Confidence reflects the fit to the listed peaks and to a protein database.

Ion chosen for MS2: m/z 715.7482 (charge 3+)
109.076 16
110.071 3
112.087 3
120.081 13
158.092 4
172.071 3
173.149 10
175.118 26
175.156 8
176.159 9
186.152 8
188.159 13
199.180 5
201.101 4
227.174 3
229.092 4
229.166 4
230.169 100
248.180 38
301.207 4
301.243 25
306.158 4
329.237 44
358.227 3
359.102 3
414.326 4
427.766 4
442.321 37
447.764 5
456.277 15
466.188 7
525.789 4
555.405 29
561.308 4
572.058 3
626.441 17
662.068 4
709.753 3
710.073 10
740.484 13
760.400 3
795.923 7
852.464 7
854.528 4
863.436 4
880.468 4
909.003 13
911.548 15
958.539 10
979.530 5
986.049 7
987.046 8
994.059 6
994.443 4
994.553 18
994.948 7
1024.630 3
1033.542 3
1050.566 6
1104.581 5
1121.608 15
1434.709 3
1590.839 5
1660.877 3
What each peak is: imm. R-NH3 = 112.087, y1-NH3 = 158.092, internal-NG = 172.071, y1 = 175.118, internal-LI-CO = 199.180, internal-LI = 227.174, internal-NN = 229.092, cleaved tag = 230.169, a1 = 301.243, b1 = 329.237, a2 = 414.326, b2 = 442.321, y6²⁺ = 525.789, b3 = 555.405, y7²⁺ = 561.308, b4 = 626.441, parent-H2O³⁺ = 709.753, parent-NH3³⁺ = 710.073, b5 = 740.484, y11²⁺ = 760.400, y12²⁺ = 795.923, y13²⁺ = 852.464, b6 = 854.528, y4-NH3 = 863.436, y4 = 880.468, y14²⁺ = 909.003, b7 = 911.548, y5 = 979.530, b8 = 1024.630, y6-NH3 = 1033.542, y6 = 1050.566, y7-NH3 = 1104.581, y7 = 1121.608, y12 = 1590.839
Top candidate: [+229.1629]-VLIANNGIAAVK[+229.1629]C[+57.0215]M[+57.0215]R (moderate, 65%)
Observed mass: 2144.223 Da

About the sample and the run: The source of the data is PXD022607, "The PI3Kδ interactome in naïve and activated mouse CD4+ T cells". The sample was obtained from Mus musculus. Cleaved with trypsin. Which instrument and fragmentation? Q Exactive Plus and HCD.